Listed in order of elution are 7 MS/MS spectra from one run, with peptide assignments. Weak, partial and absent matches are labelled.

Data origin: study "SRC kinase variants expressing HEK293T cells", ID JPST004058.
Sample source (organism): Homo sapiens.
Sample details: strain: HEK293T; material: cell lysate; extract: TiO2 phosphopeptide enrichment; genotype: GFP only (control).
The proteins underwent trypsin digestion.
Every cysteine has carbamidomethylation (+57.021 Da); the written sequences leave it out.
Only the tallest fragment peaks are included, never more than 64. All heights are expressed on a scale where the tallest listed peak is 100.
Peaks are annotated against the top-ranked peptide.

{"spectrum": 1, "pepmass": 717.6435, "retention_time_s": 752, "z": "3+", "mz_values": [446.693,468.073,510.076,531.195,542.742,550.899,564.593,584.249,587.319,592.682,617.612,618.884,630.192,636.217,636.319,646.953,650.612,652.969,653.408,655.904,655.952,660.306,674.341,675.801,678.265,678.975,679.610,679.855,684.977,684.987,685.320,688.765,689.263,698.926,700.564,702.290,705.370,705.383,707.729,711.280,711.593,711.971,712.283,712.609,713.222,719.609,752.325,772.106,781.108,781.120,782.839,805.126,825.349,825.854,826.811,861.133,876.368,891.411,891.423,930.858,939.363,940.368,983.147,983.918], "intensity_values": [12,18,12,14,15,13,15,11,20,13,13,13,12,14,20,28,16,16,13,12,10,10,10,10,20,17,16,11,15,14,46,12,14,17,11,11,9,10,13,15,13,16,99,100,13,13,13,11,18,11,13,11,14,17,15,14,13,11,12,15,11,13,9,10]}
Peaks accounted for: [(587.32, "y5"), (825.85, "b16-H3PO4++"), (711.97, "precursor-NH3+++"), (930.86, "b17-NH3++"), (689.26, "b12++ isotope"), (684.99, "precursor-H3PO4+++"), (825.35, "y14++"), (688.77, "b12++"), (939.36, "b17++"), (655.95, "y17+++"), (674.34, "y6")]
Peptide matches:
#1 GQSQTS[+79.9663]PDHRSDTSSPEVR - 45%
#2 GQSQTSPDHRS[+79.9663]DTSSPEVR - 35%

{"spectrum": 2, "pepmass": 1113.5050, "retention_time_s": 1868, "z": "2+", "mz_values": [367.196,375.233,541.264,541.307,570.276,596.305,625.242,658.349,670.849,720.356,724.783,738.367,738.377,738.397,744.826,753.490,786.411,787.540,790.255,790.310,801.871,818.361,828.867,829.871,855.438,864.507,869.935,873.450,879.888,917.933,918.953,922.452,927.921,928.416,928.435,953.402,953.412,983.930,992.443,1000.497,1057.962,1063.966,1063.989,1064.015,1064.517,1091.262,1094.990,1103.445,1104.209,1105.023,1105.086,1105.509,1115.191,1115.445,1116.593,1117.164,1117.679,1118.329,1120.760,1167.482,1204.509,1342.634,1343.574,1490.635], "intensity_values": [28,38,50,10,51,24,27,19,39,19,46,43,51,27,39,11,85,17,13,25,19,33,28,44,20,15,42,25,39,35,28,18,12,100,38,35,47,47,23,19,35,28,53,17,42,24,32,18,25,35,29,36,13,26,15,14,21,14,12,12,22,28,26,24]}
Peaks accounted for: [(786.41, "y7"), (570.28, "b5"), (541.26, "int PAPSTS"), (983.93, "y18-NH3++"), (953.41, "y8"), (738.37, "b7"), (1064.52, "precursor-H3PO4++"), (744.83, "y13++"), (375.23, "y3"), (1105.51, "y10-H3PO4"), (1342.63, "b13-H3PO4"), (367.20, "int PTPA"), (828.87, "y15++"), (992.44, "y18++"), (855.44, "y8-H3PO4"), (720.36, "b7-H2O"), (922.45, "b9"), (927.92, "y17++")]
Peptide matches:
#1 LEEPTPAPSTSYS[+79.9663]PQADSLR - 85%
Molecular formula: C92H145N24O38P | Intensity explained: 34% | From protein: Tight junction protein 1 (TJP1, Q07157) | Protein positions: 956-975

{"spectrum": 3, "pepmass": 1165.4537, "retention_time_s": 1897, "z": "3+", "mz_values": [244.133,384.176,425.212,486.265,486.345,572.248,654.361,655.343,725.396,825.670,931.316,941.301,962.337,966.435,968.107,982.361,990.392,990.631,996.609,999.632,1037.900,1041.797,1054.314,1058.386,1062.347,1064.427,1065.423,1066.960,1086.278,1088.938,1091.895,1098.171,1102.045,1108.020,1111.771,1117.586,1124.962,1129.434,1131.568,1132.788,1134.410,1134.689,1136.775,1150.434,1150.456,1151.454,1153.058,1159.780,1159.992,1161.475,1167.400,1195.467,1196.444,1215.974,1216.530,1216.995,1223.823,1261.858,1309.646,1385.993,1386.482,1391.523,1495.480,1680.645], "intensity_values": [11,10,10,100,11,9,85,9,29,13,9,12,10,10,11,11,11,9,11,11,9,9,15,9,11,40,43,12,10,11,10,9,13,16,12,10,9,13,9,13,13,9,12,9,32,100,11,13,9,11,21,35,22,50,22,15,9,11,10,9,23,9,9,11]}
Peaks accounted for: [(486.27, "y6"), (654.36, "y8"), (1215.97, "y24++"), (1065.42, "b9 isotope"), (1064.43, "b9"), (1195.47, "b10"), (1150.46, "y23++"), (725.40, "y9"), (1132.79, "precursor-H3PO4+++"), (1159.78, "precursor-NH3+++"), (425.21, "b4-H2O"), (966.44, "b9-H3PO4"), (572.25, "b5")]
Peptide matches:
#1 EAELES[+79.9663]PEVMPEEEDEDDEDGGEEAPAPGGAGK - 60%

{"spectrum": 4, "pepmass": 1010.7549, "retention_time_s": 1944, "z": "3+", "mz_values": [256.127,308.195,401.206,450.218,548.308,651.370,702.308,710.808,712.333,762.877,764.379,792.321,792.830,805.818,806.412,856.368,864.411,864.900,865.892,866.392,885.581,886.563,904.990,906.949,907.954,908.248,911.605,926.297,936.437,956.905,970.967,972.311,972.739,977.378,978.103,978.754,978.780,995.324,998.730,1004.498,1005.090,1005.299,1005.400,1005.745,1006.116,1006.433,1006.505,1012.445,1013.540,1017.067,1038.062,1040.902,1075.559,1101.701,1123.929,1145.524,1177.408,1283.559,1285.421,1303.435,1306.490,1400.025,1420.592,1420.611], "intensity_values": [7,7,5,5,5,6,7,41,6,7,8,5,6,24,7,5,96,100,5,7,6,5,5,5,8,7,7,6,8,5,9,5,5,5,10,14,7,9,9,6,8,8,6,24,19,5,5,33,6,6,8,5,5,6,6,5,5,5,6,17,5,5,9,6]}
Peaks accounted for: [(864.41, "y16++"), (710.81, "y13++"), (805.82, "b13++"), (1303.44, "b10"), (978.10, "precursor-H3PO4+++"), (995.32, "b8-H3PO4"), (1005.09, "precursor-NH3+++"), (764.38, "y7"), (308.20, "int PLP"), (1285.42, "b10-H2O"), (1420.61, "y13"), (926.30, "b7"), (548.31, "y5"), (1040.90, "b17++")]
Peptide matches:
#1 ERECS[+79.9663]PSS[+79.9663]PLPPLPEDEEGSEVTNSK - 70%
#2 ERECSPS[+79.9663]S[+79.9663]PLPPLPEDEEGSEVTNSK - 15%
#3 ERECS[+79.9663]PS[+79.9663]SPLPPLPEDEEGSEVTNSK - 10%
From protein: Protein lin-37 homolog (LIN37, Q96GY3) | Protein positions: 131-156

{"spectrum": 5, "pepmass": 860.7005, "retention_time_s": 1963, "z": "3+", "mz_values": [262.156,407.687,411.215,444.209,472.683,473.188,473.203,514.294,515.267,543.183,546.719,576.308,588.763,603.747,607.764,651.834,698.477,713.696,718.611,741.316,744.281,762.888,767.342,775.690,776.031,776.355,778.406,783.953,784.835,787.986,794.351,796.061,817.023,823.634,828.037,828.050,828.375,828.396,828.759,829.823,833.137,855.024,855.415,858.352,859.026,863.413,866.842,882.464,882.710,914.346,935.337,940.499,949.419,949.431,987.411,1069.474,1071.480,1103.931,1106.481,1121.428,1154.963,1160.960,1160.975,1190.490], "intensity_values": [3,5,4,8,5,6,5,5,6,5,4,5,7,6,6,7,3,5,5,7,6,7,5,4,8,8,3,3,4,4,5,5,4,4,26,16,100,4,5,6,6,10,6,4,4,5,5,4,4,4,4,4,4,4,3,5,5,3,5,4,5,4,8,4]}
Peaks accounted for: [(828.04, "precursor-H3PO4+++"), (855.02, "precursor-NH3+++"), (607.76, "y10++"), (515.27, "b5"), (794.35, "y7-H2O"), (1154.96, "y21++"), (543.18, "y5"), (546.72, "b11-NH3++")]
Peptide matches:
#1 RDSGVGS[+79.9663]GLEAQESWERLS[+79.9663]DGGK - 20%
#2 RDS[+79.9663]GVGSGLEAQESWERLS[+79.9663]DGGK - 15%
#3 RDSGVGS[+79.9663]GLEAQES[+79.9663]WERLSDGGK - 10%
#4 RDS[+79.9663]GVGSGLEAQES[+79.9663]WERLSDGGK - 5%

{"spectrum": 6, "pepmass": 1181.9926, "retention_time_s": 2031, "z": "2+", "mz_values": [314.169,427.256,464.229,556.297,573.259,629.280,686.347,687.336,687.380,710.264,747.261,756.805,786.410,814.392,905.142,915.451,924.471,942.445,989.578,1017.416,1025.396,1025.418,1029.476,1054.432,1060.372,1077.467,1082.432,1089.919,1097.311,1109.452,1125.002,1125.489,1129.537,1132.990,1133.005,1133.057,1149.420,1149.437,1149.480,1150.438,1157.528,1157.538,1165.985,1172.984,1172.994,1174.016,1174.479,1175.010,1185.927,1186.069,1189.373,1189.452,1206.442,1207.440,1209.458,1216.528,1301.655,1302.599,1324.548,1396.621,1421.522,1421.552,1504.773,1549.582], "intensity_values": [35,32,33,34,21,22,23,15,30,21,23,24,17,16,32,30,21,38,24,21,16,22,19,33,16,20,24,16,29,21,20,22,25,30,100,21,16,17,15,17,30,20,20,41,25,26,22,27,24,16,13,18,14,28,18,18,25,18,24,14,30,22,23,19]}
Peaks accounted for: [(1133.01, "precursor-H3PO4++"), (1172.98, "precursor-H2O++"), (942.45, "b8"), (314.17, "b3"), (556.30, "b5"), (464.23, "y3"), (427.26, "b4"), (1157.53, "b10"), (1129.54, "a10"), (1421.55, "y12"), (1025.42, "y17++"), (1029.48, "b9"), (1549.58, "y13"), (1149.42, "y9"), (814.39, "b7"), (1089.92, "y18++"), (1206.44, "y10")]
Peptide matches:
#1 IAELEEEQSQGSTTNS[+79.9663]DWMK - 55%
#2 IAELEEEQSQGSTT[+79.9663]NSDWMK - 20%
#3 IAELEEEQSQGST[+79.9663]TNSDWMK - 10%
#4 IAELEEEQSQGS[+79.9663]TTNSDWMK - 10%
From protein: Microtubule-associated protein 1B (MAP1B, P46821) | Protein positions: 328-347

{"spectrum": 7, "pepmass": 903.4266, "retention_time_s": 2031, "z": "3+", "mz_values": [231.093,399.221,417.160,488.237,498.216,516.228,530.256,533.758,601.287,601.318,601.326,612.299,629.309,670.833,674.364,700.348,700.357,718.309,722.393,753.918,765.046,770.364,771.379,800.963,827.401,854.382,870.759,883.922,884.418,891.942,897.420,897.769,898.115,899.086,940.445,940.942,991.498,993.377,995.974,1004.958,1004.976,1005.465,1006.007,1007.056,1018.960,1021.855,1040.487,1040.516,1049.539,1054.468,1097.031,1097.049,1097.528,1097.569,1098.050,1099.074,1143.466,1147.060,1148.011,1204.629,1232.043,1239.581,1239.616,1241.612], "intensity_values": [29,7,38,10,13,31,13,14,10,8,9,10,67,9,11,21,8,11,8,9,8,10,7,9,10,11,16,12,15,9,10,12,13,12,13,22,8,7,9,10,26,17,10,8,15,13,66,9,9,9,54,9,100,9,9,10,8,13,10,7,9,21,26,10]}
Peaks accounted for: [(1097.53, "y20++ isotope"), (629.31, "b6"), (1040.49, "y19++"), (1097.03, "y20++"), (417.16, "b4"), (516.23, "b5"), (940.94, "y17++ isotope"), (700.35, "b7"), (1239.58, "y23++"), (1005.47, "y18++ isotope"), (870.76, "precursor-H3PO4+++"), (940.45, "y17++"), (498.22, "b5-H2O"), (897.42, "precursor-H2O+++"), (1004.96, "y18++"), (488.24, "a5"), (1097.57, "y21-H3PO4++"), (1054.47, "b10-NH3"), (1232.04, "b23++"), (991.50, "y19-H3PO4++"), (601.32, "a6"), (399.22, "int ADVL")]
Peptide matches:
#1 TEADVLAENQVLDSSAPKS[+79.9663]PSQDVK - 55%
#2 TEADVLAENQVLDSSAPKSPS[+79.9663]QDVK - 15%
#3 TEADVLAENQVLDS[+79.9663]SAPKSPSQDVK - 10%
#4 TEADVLAENQVLDSS[+79.9663]APKSPSQDVK - 10%
From protein: FMR1-interacting protein NUFIP1 (NUFIP1, Q9UHK0) | Protein positions: 385-409